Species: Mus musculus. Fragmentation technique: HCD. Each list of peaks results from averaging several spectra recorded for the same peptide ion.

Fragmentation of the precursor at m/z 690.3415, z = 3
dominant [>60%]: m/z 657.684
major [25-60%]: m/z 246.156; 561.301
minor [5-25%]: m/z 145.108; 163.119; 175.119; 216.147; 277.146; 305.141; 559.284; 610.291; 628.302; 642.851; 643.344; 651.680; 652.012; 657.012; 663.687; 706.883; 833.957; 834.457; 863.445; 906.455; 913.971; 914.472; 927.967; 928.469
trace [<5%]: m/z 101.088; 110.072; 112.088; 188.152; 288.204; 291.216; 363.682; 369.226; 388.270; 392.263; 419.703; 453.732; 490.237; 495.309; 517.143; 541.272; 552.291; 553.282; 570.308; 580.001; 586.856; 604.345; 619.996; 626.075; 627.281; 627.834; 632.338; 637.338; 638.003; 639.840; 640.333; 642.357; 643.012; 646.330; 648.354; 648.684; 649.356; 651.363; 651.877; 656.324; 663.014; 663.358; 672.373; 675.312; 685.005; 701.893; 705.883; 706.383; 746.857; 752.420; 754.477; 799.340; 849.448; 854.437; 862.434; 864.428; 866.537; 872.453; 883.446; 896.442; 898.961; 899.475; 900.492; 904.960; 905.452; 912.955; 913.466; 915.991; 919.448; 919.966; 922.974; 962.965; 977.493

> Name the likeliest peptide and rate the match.
(+144.10)-C(+57.02)YTTEK(+144.10)K(+144.10)S(+79.97)PSEAR
Probability: 0.99

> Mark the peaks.
112.088 -> R-NH3 immonium, 145.108 -> tag ion, 175.119 -> y1, 246.156 -> y2, 277.146 -> a1, 305.141 -> b1, 559.284 -> y5, 586.856 -> y8-H3PO4^2, 604.345 -> internal TTEK(+144.10), 628.302 -> y6-H3PO4, 657.684 -> prec-H3PO4^3, 672.373 -> b7^2, 701.893 -> y10-H3PO4^2, 706.883 -> b8-H3PO4^2, 752.420 -> y11-H3PO4^2, 799.340 -> b5, 833.957 -> y12-H3PO4^2, 834.457 -> y12-H3PO4^2 13C, 863.445 -> b11-H3PO4^2, 898.961 -> b12-H3PO4^2, 899.475 -> b12-H3PO4^2 13C

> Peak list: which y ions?
y1, y2 and y5.